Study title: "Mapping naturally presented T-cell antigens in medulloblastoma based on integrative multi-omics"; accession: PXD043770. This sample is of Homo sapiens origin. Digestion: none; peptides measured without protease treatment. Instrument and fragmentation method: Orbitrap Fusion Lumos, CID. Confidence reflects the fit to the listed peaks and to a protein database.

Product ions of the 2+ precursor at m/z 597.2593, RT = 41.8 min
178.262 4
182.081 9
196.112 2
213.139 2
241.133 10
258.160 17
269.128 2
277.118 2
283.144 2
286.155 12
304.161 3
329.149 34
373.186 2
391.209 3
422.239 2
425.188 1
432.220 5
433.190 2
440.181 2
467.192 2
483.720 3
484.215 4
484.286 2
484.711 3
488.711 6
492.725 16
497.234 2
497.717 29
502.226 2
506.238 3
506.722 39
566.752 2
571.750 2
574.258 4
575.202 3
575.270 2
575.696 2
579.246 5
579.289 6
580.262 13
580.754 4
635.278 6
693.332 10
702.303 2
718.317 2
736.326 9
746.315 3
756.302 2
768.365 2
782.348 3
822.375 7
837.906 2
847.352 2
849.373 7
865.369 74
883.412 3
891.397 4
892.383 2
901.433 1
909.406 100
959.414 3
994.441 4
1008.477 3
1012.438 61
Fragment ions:
y1: 182.081
int. EF: 277.118
y2: 329.149
b3: 391.209
b7^2: 433.190
y3-H2O: 440.181
b8-H2O^2: 497.717
int. RDET: 502.226
b4: 506.238
b8^2: 506.722
b5: 635.278
b6-H2O: 718.317
b6: 736.326
b7-H2O: 847.352
b7: 865.369
y7: 959.414
b8: 1012.438
Possible peptides:
1) YARDETEFY, 0.99
PTMs: none
Elemental formula: C54H72N12O19
Precursor mass error: +0.3 ppm
Explained intensity: 49%
Backbone bonds with an ion: 7 of 8
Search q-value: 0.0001
From protein: Large ribosomal subunit protein eL33 (RPL35A, P18077)
Taxon: Homo sapiens
Neutral mass: 1192.504 Da
Residues the ladder does not order: Y1-A2